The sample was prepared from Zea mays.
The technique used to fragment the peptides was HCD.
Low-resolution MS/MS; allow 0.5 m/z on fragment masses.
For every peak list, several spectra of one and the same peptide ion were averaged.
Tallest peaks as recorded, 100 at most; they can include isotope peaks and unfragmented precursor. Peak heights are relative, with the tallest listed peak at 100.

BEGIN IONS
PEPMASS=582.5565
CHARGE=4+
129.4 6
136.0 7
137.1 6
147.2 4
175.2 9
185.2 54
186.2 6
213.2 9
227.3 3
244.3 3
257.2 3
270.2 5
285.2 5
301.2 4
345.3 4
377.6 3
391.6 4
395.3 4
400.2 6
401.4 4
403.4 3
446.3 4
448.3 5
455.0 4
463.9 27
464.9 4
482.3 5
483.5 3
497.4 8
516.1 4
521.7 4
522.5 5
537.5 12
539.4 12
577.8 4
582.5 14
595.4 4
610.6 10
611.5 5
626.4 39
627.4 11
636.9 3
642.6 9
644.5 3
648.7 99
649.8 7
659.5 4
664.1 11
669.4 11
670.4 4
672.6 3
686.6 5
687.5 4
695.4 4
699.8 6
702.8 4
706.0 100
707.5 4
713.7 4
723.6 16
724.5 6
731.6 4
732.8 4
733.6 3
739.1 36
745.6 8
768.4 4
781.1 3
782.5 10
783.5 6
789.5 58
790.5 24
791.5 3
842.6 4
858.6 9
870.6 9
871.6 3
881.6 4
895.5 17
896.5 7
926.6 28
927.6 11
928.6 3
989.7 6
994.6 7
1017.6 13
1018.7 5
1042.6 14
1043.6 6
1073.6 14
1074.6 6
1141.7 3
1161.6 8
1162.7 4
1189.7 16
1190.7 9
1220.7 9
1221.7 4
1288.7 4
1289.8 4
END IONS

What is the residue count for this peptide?
The peptide has 21 residues.

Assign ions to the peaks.
175.2 = y1 +R | 345.3 = y3 +GI | 482.3 = y4 +H | 539.4 = y5 +G | 626.4 = y6 +S | 789.5 = y7 +Y | 395.3 = y7 2+ | 926.6 = y8 +H | 463.9 = y8 2+ | 1073.6 = y9 +F | 537.5 = y9 2+ | 1220.7 = y10 +F | 858.6 = y15 2+ | 648.7 = y17 3+ +AR | 706.0 = y19 3+ +GD | 739.1 = y20 3+ +V | 213.2 = b2 +LV | 881.6 = b9 | 994.6 = b10 +L | 595.4 = b6-NH3 | 185.2 = a2 | 627.4 = y6 13C | 790.5 = y7 13C | 927.6 = y8 13C | 1074.6 = y9 13C | 1221.7 = y10 13C

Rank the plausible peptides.
LVGDARPGDLLFFHYSGHGIR
Posterior probability: 99%

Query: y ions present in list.
y1, y3, y4, y5, y6, y7, y8, y9, y10, y15, y17, y19 and y20.

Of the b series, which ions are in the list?
b2, b9 and b10.

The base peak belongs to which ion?
m/z 706.0: y19 3+, the last 19 residues (GDARPGDLLFFHYSGHGIR), charge 3+.

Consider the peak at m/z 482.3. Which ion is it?
The m/z 482.3 peak is y4, meaning the last 4 residues (HGIR), charge 1+.